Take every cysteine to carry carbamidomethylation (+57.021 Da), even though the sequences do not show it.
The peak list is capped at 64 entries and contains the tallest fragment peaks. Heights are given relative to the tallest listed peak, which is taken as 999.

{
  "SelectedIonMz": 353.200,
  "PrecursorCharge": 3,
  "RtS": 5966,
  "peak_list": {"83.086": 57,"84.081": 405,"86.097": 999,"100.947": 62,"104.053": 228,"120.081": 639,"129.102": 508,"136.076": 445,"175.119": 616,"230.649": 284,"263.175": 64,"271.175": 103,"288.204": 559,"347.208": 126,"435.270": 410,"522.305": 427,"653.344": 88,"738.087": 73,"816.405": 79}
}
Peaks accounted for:
- 84.081: imm K-NH3
- 86.097: imm L/I
- 104.053: imm M
- 120.081: imm F
- 136.076: imm Y
- 175.119: y1
- 271.175: y2-NH3
- 288.204: y2
- 435.270: y3
- 522.305: y4
- 653.344: y5
- 816.405: y6
Candidates, best first: {"LKYMSFLR": 0.98}
Calculated mass: 1056.5790 Da
Intensity explained: 81%
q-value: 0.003
Protein match: Large ribosomal subunit protein uL13 (rpl-13A, Q27389)
Position in protein: 53-60
Order taken from the database: L1-K2

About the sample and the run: Sample origin: Caenorhabditis elegans. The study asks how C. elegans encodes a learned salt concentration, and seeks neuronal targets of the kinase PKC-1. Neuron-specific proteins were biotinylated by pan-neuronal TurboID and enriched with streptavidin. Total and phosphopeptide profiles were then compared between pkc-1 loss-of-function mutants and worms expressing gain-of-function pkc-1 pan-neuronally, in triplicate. Sample conditions: material: whole animals, neuronal proteins labelled by TurboID; genotype: pan-neuronal pkc-1(A160E) gain of function; pan-neuronal TurboID; time: young adult; extract: streptavidin-enriched proteins, total peptides. Proteins were proteolysed with trypsin. Fragment spectra were generated by HCD and measured on Q Exactive HF.